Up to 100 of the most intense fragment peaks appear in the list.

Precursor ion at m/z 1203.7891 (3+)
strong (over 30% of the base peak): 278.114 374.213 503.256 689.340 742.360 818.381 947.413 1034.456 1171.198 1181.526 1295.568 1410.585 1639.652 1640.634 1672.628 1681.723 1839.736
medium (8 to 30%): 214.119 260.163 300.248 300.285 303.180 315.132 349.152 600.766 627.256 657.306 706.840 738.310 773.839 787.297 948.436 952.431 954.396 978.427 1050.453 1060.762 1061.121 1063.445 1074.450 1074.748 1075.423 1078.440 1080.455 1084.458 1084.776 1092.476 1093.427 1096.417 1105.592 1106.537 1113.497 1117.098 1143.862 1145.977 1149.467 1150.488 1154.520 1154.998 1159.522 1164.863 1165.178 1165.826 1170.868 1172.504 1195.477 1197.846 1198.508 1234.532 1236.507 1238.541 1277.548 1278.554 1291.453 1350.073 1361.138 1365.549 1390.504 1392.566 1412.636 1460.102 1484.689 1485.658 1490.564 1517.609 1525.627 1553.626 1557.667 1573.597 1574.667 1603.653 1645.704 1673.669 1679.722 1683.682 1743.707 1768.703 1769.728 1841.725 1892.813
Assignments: 278.114 b2, 303.180 y2, 315.132 int(NAE), 349.152 b3, 374.213 y3, 503.256 y4, 689.340 y5, 787.297 b13-H3PO4^2, 818.381 y6, 947.413 y7, 1034.456 y8, 1063.445 b9-NH3, 1080.455 b9, 1149.467 b10-H3PO4, 1181.526 y9, 1238.541 y10, 1277.548 b11-H3PO4, 1278.554 y11-NH3, 1295.568 y11, 1392.566 b12-H3PO4, 1410.585 y12, 1490.564 b12, 1517.609 y26-H3PO4^2, 1525.627 y13, 1573.597 b13-H3PO4, 1639.652 y14, 1672.628 b14-H3PO4, 1743.707 b15-H3PO4, 1768.703 y15, 1839.736 y16
Top hit: YNAESTERES[Phospho]QDT[Phospho]VAENDDGGFSEEWEAQR
Conf.: moderate
Could also be: YNAES[Phospho]TERESQDT[Phospho]VAENDDGGFSEEWEAQR - very weak; YNAEST[Phospho]ERESQDT[Phospho]VAENDDGGFSEEWEAQR - very weak
Observed mass: 3608.345 Da

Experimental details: Source species: Homo sapiens. Recorded for this sample: strain: Jurkat (CD22BBz CAR clone) co-incubated with NALM6; material: cells; time: 15 min co-incubation; extract: phosphopeptides (TiO2 and Fe-NTA enrichment); fraction: high pH fraction 5. Proteins were subjected to digestion with trypsin. Which instrument and fragmentation? Q Exactive HF-X and HCD.